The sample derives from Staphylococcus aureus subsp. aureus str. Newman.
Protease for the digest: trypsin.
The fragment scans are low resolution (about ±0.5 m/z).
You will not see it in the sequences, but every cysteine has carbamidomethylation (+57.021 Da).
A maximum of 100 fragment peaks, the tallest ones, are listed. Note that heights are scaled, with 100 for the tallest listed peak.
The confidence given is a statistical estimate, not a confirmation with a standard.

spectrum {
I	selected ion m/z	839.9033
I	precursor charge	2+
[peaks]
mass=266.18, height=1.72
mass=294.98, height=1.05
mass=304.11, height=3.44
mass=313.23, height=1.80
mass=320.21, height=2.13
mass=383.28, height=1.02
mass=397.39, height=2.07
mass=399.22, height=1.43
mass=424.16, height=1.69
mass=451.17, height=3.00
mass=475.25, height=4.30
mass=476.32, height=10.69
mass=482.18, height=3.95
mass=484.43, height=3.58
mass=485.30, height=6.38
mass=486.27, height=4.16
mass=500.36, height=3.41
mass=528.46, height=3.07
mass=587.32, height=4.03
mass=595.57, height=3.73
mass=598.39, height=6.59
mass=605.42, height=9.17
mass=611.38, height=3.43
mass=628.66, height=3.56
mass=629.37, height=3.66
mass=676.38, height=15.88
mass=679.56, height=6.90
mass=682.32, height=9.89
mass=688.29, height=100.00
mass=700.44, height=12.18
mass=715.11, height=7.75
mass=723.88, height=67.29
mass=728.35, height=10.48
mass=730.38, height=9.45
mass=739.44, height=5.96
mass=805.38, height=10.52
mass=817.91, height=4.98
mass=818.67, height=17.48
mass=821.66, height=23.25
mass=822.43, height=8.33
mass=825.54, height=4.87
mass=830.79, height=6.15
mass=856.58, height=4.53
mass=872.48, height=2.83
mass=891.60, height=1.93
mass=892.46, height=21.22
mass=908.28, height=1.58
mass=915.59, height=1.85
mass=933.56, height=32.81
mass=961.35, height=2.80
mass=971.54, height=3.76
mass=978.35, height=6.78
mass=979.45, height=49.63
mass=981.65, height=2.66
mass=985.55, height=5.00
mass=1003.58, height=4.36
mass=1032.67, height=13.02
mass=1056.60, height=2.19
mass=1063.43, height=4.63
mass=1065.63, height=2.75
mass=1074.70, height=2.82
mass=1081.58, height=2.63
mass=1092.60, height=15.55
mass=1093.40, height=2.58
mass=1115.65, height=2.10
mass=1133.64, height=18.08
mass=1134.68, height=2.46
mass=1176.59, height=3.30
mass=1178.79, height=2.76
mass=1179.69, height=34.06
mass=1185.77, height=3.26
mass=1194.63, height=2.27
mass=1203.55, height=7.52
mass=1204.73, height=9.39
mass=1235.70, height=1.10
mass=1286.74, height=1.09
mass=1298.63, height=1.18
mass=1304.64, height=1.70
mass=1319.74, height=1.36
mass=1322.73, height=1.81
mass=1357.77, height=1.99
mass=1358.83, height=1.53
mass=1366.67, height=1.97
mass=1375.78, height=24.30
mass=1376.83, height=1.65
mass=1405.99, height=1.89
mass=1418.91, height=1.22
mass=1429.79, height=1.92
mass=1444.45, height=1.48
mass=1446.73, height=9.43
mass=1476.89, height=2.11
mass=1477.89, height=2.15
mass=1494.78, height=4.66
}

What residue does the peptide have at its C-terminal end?
R (arginine).

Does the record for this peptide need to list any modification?
Yes, record a heavy SILAC label on R15.

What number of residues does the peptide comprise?
15 amino acid residues.

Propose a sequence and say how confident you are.
TMAPVSLSSEAEYQR(+10.01)
Confidence: 99%
Lower-ranked matches: none

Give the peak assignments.
y2 313.23, y3 476.32, y4 605.42, y5 676.38, y6 805.38, y7 892.46, y8 979.45, y9 1092.60, y10 1179.69, y12 1375.78, y12++ 688.29, y13 1446.73, y13++ 723.88, b3 304.11, b5 500.36, b7 700.44, b10 1003.58, b12 1203.55, b13 1366.67, b14 1494.78, b4-H2O 383.28, b7-H2O 682.32, b9-H2O 856.58, b10-H2O 985.55, b11-H2O 1056.60, y9 isotope 1093.40, y12 isotope 1376.83

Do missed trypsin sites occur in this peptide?
Zero.